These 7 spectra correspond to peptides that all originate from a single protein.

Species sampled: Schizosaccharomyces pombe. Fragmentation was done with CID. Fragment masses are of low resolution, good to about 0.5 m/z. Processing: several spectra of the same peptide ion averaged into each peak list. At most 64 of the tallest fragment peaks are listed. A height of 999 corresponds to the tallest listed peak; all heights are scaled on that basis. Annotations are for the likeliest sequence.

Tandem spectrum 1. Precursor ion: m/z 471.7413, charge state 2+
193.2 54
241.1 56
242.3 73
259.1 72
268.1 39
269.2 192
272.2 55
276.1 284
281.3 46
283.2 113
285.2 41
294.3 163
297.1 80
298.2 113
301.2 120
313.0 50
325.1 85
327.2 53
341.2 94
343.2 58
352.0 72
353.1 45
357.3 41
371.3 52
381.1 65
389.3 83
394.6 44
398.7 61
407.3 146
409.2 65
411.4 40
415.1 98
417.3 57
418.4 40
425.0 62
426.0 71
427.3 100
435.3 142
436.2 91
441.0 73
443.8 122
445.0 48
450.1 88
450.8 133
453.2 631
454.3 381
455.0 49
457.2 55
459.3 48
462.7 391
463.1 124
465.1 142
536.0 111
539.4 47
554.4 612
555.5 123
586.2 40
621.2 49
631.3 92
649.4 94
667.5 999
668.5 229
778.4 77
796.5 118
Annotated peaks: {"b2": 276.1, "y2": 294.3, "b3-H2O": 371.3, "b3 or y3-H2O": 389.3, "y3": 407.3, "parent-H2O++": 462.7, "y4": 554.4, "y4 iso1": 555.5, "b5-H2O": 631.3, "b5": 649.4, "y5": 667.5, "y5 iso1": 668.5, "b6-H2O": 778.4, "b6": 796.5}
Top candidate: DC(cam)IFLFK
Reliability: confident, 99%

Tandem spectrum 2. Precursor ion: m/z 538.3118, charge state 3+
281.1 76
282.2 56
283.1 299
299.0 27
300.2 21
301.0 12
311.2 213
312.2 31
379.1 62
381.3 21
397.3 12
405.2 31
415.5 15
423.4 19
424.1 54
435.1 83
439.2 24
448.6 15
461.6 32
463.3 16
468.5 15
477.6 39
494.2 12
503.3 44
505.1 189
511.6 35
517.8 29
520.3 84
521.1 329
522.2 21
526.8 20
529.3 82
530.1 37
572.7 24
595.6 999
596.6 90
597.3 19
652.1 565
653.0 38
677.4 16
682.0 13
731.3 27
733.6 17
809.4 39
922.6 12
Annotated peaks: {"a2": 283.1, "b2": 311.2, "y7++": 405.2, "b3": 424.1, "y12+++": 435.1, "b4": 521.1, "b4 iso1": 522.2, "y11++": 595.6, "y12++": 652.1, "y7": 809.4}
Top candidate: FYIPAVIPLSSHIR
Reliability: confident, 99%

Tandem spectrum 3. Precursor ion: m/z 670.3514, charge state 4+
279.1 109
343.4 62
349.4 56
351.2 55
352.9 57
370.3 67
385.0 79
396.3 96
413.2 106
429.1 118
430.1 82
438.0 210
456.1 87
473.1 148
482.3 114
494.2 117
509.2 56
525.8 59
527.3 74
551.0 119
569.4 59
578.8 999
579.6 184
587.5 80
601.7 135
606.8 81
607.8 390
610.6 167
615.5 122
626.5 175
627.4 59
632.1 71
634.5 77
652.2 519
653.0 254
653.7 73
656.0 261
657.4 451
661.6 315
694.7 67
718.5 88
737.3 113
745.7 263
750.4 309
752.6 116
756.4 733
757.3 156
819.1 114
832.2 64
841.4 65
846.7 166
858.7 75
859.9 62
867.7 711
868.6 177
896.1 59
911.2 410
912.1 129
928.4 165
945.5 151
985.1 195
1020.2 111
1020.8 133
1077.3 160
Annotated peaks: {"b4": 413.2, "y7++": 438.0, "y9++": 551.0, "y14+++": 578.8, "y15+++": 607.8, "y10++": 615.5, "y6": 737.3, "y12++": 745.7, "y19+++": 756.4, "y13++": 819.1, "b8-NH3": 841.4, "b15++": 846.7, "y14++": 867.7, "y15++": 911.2, "b9-NH3": 928.4, "b9": 945.5, "y17++ or b18++": 1020.2, "b19++ or y18++": 1077.3}
Top candidate: ANNIINAFSPFFLELLHPNDHVR
Reliability: confident, 99%

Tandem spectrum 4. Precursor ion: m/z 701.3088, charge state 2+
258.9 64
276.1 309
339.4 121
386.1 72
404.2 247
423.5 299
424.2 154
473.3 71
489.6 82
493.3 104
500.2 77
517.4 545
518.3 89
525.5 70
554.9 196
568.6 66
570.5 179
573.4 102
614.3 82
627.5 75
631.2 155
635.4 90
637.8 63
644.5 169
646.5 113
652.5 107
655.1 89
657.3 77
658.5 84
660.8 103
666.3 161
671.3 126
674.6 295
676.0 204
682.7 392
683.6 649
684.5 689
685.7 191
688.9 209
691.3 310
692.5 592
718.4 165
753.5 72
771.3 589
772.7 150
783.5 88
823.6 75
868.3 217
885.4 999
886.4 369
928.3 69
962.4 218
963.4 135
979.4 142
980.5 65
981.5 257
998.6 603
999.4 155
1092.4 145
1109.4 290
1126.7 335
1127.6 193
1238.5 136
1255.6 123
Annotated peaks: {"b2 or y2": 276.1, "b3-H2O": 386.1, "b3": 404.2, "y3": 423.5, "b4-NH3": 500.2, "b4": 517.4, "b4 iso1": 518.3, "y4": 570.5, "b5-NH3": 614.3, "b5": 631.2, "y5": 684.5, "parent-H2O++": 692.5, "b6": 718.4, "y6-H2O": 753.5, "y6": 771.3, "y7": 885.4, "y7 iso1": 886.4, "b8-NH3": 962.4, "b8-NH3 iso1": 963.4, "b8": 979.4, "y8-NH3": 981.5, "y8": 998.6, "y8 iso1": 999.4, "y9": 1126.7, "y9 iso1": 1127.6, "b10-NH3": 1238.5, "b10": 1255.6}
Top candidate: DC(cam)QLNSNFFEK
Reliability: confident, 99%

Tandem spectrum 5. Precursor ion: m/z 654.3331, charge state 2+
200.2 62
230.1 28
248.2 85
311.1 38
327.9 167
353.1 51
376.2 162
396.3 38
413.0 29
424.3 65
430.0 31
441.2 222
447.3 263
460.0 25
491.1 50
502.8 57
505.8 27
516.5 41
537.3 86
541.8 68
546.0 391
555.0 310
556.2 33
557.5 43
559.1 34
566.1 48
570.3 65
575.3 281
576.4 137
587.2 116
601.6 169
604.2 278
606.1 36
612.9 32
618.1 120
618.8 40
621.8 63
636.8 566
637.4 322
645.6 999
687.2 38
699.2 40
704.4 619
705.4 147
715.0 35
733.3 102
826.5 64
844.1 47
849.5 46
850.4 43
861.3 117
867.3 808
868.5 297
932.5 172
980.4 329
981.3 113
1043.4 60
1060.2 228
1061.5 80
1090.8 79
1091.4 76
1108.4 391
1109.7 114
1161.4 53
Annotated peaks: {"b2": 200.2, "y2-H2O": 230.1, "y2": 248.2, "b3-NH3": 311.1, "b3": 327.9, "y3": 376.2, "b4-NH3": 424.3, "b4": 441.2, "y4": 447.3, "y9++": 555.0, "y5": 575.3, "y5 iso1": 576.4, "b5-NH3": 587.2, "b5": 604.2, "y10++": 618.8, "parent-H2O++": 645.6, "y6-NH3": 687.2, "y6": 704.4, "y6 iso1": 705.4, "b6": 733.3, "b7": 861.3, "y7": 867.3, "b8": 932.5, "y8": 980.4, "y8 iso1": 981.3, "b9-NH3": 1043.4, "b9": 1060.2, "y9-NH3": 1091.4, "y9": 1108.4, "b10": 1161.4}
Top candidate: AQQLYEQAQTK
Reliability: confident, 99%

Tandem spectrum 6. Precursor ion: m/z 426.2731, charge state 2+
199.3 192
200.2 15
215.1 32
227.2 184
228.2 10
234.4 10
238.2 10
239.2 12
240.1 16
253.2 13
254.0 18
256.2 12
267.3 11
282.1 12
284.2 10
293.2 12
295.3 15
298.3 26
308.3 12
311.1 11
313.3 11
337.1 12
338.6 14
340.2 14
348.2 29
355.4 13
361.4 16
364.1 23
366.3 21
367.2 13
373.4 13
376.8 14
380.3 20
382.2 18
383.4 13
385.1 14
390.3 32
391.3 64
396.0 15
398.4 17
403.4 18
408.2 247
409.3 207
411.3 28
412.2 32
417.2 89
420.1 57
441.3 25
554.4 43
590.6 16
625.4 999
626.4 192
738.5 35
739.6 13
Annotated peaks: {"a2": 199.3, "b2": 227.2, "b3": 298.3, "b4": 411.3, "parent-H2O++": 417.2, "y3": 441.3, "y4": 554.4, "y5": 625.4, "y5 iso1": 626.4, "y6": 738.5, "y6 iso1": 739.6}
Top candidate: IIAIFFK
Reliability: probable, 90%

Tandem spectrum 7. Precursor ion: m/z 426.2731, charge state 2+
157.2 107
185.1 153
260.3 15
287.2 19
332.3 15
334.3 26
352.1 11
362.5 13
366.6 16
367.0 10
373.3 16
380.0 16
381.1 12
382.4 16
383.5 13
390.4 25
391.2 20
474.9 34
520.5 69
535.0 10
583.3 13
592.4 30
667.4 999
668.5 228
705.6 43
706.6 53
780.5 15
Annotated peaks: {"a2": 157.2, "b2": 185.1, "y5++": 334.3, "y4": 520.5, "b5": 592.4, "y5": 667.4, "y5 iso1": 668.5, "b6": 705.6}
Top candidate: ALFFILK
Reliability: confident, 99%

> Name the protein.
SAGA complex/NuA4 acetyltransferase complex subunit Tra1 (tra1, Q9HFE8).